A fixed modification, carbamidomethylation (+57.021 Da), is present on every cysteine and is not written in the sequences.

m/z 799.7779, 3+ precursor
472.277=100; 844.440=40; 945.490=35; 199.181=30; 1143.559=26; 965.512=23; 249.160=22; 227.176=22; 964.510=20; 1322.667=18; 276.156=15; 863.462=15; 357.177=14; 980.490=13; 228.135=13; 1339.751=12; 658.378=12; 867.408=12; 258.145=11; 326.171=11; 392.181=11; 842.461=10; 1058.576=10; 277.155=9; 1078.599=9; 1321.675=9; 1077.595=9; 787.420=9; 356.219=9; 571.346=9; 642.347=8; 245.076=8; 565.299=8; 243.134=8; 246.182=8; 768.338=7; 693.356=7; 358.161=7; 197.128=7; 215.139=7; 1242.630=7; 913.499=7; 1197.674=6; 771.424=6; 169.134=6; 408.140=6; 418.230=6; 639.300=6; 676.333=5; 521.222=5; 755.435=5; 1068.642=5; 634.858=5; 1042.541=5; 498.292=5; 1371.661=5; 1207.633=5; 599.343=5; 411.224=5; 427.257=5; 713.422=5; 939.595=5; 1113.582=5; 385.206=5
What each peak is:
internal VP-CO 169.13
internal VP 197.13
a2 199.18
internal LT 215.14
b2 227.18
internal LE 243.13
y2-H2O 258.15
y2 276.16
internal PVE 326.17
b3 356.22
y7-H2O^2 385.21
b4 427.26
y4 472.28
b5 498.29
y5 571.35
b11^2 599.34
b12^2 634.86
y6 658.38
y7 787.42
y8 844.44
b9 939.60
y9 945.49
y10 1058.58
b11 1197.67
b13 1339.75
Candidate peptides:
1. LLEAASLKIEEAALTGESVPVEK | 99%
Molecular formula: C106H181N25O37; Monoisotopic mass: 2396.3050 Da; Precursor mass error: +2.9 ppm; Intensity explained: 51%; Bond coverage: 15 of 22; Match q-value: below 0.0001; Protein match: P-type Ca(2+) transporter (IGS65_004415, A0AAX1K4V7); Protein's organism: Streptococcus mutans; Observed mass: 2396.312 Da; Order not shown by the fragments: S6-I9, P20-V21, E22-K23
Probably co-isolated: LNEVYLVESEFEK/2 at m/z 799.90, with b2 228.14, b3 357.18, y5 639.30, y6 768.34, y7 867.41, y8 980.49, y9 1143.56, y10 1242.63, y11 1371.66

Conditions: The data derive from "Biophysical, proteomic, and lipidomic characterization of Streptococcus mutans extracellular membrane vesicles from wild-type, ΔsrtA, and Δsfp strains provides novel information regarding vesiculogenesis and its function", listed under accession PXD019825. The sample was sourced from Streptococcus mutans serotype C. Sample conditions: material: cytoplasmic membrane; medium: Terleckyj defined medium; genotype: srtA deletion. Proteolysis was carried out with trypsin. Which instrument? Q Exactive HF.